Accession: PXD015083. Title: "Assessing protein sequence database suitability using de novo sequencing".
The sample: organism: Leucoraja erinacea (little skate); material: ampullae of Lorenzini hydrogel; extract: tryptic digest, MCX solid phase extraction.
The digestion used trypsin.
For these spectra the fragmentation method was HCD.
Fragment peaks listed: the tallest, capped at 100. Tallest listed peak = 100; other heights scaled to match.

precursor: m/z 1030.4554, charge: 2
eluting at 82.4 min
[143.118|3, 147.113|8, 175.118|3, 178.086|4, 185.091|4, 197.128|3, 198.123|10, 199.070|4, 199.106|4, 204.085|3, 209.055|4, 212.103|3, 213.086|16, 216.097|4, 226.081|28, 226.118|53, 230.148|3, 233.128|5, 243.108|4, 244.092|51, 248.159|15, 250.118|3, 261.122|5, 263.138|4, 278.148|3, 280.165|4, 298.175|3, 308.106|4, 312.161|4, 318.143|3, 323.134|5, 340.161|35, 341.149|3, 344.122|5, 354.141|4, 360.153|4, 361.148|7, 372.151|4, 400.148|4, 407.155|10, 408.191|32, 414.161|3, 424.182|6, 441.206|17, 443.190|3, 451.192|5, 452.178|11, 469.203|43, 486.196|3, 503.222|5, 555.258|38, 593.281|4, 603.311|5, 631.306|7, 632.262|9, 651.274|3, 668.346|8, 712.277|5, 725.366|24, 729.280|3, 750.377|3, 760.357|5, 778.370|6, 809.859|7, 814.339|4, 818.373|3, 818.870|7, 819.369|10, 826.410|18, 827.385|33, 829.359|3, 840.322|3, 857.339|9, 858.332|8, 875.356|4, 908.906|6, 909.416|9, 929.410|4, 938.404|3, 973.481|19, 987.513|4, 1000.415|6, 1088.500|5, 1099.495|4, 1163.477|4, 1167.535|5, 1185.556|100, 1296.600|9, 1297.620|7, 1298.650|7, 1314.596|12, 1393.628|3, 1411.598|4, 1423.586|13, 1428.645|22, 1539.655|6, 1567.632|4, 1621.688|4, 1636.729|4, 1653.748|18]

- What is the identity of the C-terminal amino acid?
  Lysine, symbol K.

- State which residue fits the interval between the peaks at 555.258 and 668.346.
  That is a gap of 113.088, so it matches leucine or isoleucine (L/I) (residue mass 113.084).

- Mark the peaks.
  y1 147.113 | y2 248.159 | y3 408.191 | y4 555.258 | y5 668.346 | y6 725.366 | y7 826.410 | y8 973.481 | y9 1088.500 | y10 1185.556 | y10^2+ 593.281 | y11 1314.596 | y12 1428.645 | y14 1653.748 | y14^2+ 827.385 | y15^2+ 908.906 | b2 244.092 | b3 407.155 | b5 632.262 | b7 875.356 | y2-18 230.148 | y10-18 1167.535 | y11-18 1296.600 | y12-17 1411.598 | y13-17 1539.655 | y14-17 1636.729 | y14-18^2+ 818.373 | y14-17^2+ 818.870 | b2-18 226.081 | b4-18 486.196 | b6-17 729.280 | b7-18 857.339 | b7-17 858.332 | a2 216.097 | internal PD-28 185.091 | internal PQ-28 198.123 | internal PD 213.086 | internal PQ 226.118 | internal YP-28 233.128 | internal QN 243.108 | internal YP 261.122 | internal FC(cam) 308.106 | internal PQN 340.161 | internal QNE-18 354.141 | internal PDF 360.153 | internal QNE 372.151 | internal PQNE 469.203 | internal NYPQ 503.222 | internal PDFTGL 631.306 | y14-17^2+ iso1 819.369 | y15^2+ iso1 909.416

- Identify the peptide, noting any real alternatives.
  ENYPQNEPDFTGLFC(cam)TK
Probability correct: 0.99